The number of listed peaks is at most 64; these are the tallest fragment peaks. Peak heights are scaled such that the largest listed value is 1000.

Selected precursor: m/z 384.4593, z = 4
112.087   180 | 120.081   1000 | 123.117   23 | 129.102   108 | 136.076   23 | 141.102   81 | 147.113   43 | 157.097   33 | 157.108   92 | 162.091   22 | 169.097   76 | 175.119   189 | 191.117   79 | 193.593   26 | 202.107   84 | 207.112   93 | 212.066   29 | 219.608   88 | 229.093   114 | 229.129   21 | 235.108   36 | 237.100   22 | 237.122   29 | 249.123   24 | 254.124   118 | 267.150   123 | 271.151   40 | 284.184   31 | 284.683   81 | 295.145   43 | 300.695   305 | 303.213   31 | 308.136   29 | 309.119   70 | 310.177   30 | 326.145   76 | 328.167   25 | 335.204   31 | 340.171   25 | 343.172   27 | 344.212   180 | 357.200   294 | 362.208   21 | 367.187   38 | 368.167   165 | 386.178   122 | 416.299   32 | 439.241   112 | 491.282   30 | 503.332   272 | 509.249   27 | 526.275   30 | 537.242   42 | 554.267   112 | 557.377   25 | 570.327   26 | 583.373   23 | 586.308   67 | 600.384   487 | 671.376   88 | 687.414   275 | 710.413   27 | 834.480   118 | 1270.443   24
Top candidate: NN[+0.9840]RPAFFSPSLKR
Conf.: tentative, 50%
Alternative assignments: N[+0.9840]NRPAFFSPSLKR (tentative, 45%)
These differ only in where the modification sits.
Protein: Uncharacterized protein KIAA0930 (KIAA0930, Q6ICG6)
Residues: 297-309
Precursor neutral mass: 1533.808 Da
Peak annotations (first sequence): 112.087 imm R-NH3; 120.081 imm F; 141.102 internal-PA-CO; 157.108 y1-H2O; 169.097 internal-PA; 175.119 y1; 193.593 b3^2; 207.112 internal-FS-CO; 212.066 b2-H2O; 235.108 internal-FS; 267.150 internal-FF-CO; 295.145 internal-FF; 300.695 y5^2; 303.213 y2; 335.204 y6-H2O^2; 344.212 y6^2; 368.167 b3-H2O; 386.178 b3; 416.299 y3; 491.282 y8^2; 503.332 y4; 526.275 a5; 537.242 b5-NH3; 554.267 b5; 600.384 y5; 687.414 y6; 834.480 y7

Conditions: Sample: Homo sapiens. The digesting enzyme was trypsin. How were the ions fragmented? By HCD.